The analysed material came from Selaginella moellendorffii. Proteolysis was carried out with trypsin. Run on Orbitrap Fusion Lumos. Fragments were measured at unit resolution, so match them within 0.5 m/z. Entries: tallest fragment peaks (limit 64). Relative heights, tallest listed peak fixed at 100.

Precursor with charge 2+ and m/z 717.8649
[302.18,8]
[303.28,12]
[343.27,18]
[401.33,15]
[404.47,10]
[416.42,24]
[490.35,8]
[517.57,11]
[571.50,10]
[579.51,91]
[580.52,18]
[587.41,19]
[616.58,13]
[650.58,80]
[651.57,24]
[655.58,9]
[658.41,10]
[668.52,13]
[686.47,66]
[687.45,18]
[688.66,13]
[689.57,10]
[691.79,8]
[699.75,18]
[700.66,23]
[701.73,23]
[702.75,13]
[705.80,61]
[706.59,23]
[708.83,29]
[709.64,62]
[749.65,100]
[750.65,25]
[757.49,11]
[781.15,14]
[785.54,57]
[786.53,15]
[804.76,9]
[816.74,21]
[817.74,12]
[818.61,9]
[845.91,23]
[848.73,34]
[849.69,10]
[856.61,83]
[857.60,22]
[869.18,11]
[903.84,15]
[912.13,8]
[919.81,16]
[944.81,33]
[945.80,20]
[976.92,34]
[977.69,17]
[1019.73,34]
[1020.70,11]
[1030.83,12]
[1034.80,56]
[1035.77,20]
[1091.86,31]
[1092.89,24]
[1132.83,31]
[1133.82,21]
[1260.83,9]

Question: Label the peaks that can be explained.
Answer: 303.28 y2+ +QR; 416.42 y3+ +L; 579.51 y4+ +Y; 650.58 y5+ +A; 749.65 y6+ +V; 848.73 y7+ +V; 919.81 y8+ +A; 1034.80 y9+ +D; 1133.82 y10+ +V; 302.18 b3+ +DDA; 401.33 b4+ +V; 587.41 b6+ +DA; 686.47 b7+ +V; 785.54 b8+ +V; 856.61 b9+ +A; 1019.73 b10+ +Y; 1132.83 b11+ +L; 1260.83 b12+ +Q; 668.52 b7-H2O+; 580.52 y4+ isotope; 651.57 y5+ isotope; 687.45 b7+ isotope; 750.65 y6+ isotope; 786.53 b8+ isotope; 849.69 y7+ isotope; 857.60 b9+ isotope; 1020.70 b10+ isotope; 1035.77 y9+ isotope

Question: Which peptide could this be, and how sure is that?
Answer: DDAVDAVVAYLQR (99%)

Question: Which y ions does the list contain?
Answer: y2, y3, y4, y5, y6, y7, y8, y9 and y10.